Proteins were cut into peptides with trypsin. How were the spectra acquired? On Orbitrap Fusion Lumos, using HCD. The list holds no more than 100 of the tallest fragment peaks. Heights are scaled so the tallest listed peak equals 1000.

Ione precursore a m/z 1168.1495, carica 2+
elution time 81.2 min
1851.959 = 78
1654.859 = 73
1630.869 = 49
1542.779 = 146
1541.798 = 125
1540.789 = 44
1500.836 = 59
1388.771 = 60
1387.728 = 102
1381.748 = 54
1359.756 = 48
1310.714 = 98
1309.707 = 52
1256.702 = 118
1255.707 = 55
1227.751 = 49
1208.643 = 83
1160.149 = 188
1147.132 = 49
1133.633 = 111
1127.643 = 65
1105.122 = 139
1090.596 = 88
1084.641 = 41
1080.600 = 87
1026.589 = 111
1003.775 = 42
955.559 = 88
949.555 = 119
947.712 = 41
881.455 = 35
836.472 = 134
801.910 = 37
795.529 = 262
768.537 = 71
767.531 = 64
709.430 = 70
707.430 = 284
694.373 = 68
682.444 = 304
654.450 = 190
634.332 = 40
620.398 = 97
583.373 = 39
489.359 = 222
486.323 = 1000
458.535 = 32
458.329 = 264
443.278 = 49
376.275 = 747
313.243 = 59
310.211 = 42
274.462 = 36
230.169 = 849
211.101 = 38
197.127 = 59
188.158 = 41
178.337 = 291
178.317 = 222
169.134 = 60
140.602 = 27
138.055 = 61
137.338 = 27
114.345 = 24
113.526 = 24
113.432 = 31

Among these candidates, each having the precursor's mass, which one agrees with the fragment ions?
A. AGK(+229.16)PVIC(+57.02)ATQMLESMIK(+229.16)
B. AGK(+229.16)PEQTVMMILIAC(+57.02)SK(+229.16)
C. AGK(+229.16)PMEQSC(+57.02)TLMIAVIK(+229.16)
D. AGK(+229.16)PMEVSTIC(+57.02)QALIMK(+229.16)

The answer is A. Matched ions (b and y): 18 for A, 4 for B, 4 for C and 5 for D.

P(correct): 99%
Marked peaks:
m/z 169.13: int PV-28
m/z 197.13: int PV
m/z 230.17: whole tag
m/z 310.21: int PVI
m/z 376.28: y(1)
m/z 458.33: a(3)
m/z 486.32: b(3)
m/z 489.36: y(2)
m/z 583.37: b(4)
m/z 620.40: y(3)
m/z 654.45: a(5)
m/z 682.44: b(5)
m/z 707.43: y(4)
m/z 767.53: a(6)
m/z 795.53: b(6)
m/z 836.47: y(5)
m/z 949.56: y(6)
m/z 955.56: b(7)
m/z 1026.59: b(8)
m/z 1080.60: y(7)
m/z 1127.64: b(9)
m/z 1208.64: y(8)
m/z 1255.71: b(10)
m/z 1309.71: y(9)
m/z 1540.79: y(11)